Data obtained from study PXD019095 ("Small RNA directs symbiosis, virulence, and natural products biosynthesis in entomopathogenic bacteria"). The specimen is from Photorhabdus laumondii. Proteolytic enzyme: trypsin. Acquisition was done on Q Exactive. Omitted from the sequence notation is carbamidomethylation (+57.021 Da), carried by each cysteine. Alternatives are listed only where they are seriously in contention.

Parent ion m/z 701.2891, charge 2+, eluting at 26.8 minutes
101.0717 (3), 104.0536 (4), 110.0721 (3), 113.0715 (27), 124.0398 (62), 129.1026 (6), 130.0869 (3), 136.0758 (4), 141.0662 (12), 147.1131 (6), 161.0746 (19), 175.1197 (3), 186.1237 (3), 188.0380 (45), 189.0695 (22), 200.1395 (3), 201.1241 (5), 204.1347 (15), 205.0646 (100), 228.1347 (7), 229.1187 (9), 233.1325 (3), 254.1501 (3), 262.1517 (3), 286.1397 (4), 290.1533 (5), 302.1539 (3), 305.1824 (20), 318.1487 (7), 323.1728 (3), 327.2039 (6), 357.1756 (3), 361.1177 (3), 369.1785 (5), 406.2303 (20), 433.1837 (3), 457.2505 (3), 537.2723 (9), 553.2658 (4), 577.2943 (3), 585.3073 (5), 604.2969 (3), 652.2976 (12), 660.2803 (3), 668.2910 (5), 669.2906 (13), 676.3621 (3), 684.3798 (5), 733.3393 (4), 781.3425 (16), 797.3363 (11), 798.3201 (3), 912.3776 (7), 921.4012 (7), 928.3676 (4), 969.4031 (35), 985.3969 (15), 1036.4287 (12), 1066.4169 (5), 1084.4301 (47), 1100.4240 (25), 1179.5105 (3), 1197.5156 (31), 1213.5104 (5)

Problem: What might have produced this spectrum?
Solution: GM[+15.9949]IDGMEDMTTGK, near certain

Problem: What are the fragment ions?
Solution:
205.0646: b2
1084.4301: y10
969.4031: y9
1197.5156: y11
189.0695: int. GM
406.2303: y4
305.1824: y3
161.0746: int. GM-CO
781.3425: y7
204.1347: y2
669.2906: p-CH4SO²⁺
141.0662: b2-CH4SO
652.2976: y6
537.2723: y5
229.1187: int. ID
318.1487: b3
912.3776: y8
129.1026: y1-H2O
147.1131: y1
369.1785: b4-CH4SO
201.1241: int. ID-CO
1066.4169: y10-H2O
290.1533: a3
104.0536: immonium M
286.1397: int. IDG
1179.5105: y11-H2O
254.1501: b3-CH4SO
130.0869: y1-NH3
186.1237: y2-H2O

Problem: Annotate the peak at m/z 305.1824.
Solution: Ion: y3. m/z: 305.1824. Corresponds to the last 3 residues (TGK), charge 1+.

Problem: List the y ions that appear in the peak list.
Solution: y1, y2, y3, y4, y5, y6, y7, y8, y9, y10 and y11.

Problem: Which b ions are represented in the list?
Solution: b2 and b3.